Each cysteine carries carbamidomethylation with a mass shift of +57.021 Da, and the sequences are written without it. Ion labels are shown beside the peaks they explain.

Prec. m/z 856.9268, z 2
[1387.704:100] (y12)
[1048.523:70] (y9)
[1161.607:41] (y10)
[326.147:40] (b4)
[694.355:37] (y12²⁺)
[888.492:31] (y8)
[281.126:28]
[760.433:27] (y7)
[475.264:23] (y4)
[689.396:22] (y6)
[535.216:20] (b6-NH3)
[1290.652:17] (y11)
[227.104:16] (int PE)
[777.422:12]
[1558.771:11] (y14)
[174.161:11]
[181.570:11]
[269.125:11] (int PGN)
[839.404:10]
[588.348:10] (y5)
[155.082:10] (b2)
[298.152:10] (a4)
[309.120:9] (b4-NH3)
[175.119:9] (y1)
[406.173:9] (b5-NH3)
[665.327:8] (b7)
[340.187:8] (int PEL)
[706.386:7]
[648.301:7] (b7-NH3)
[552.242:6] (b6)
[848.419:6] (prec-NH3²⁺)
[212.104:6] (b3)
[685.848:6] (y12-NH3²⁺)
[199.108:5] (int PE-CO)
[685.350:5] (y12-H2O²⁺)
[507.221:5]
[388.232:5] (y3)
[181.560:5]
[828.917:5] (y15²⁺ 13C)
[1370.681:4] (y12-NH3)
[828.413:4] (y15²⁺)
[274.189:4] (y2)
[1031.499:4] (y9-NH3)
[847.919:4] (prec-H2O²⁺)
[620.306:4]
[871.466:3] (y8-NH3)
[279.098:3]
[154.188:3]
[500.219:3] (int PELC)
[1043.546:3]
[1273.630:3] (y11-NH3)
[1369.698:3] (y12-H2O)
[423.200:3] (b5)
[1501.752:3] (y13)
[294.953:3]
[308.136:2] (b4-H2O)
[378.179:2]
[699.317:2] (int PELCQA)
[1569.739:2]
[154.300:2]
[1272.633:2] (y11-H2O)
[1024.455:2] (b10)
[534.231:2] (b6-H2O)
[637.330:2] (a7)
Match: GPGNPELCQATISNVR
Reliability: 0.99
Also possible: nothing close
Elemental formula: C70H117N23O25S
Monoisotopic mass: 1711.8312 Da
Error: +4.6 ppm
Share of listed intensity explained: 85%
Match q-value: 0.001
Protein match: Carbamoyl phosphate synthase arginine-specific small chain (CPA1, P07258)
Residues: 232-247
Neutral mass: 1711.839 Da
Specificity: one end was not made by the enzyme

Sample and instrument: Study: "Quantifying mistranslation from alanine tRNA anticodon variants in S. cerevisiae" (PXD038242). The sample was obtained from Saccharomyces cerevisiae. Sample details: material: cells; medium: medium lacking leucine and uracil. The digest was prepared with trypsin. Fragmentation was carried out by HCD, with Orbitrap Eclipse as the instrument.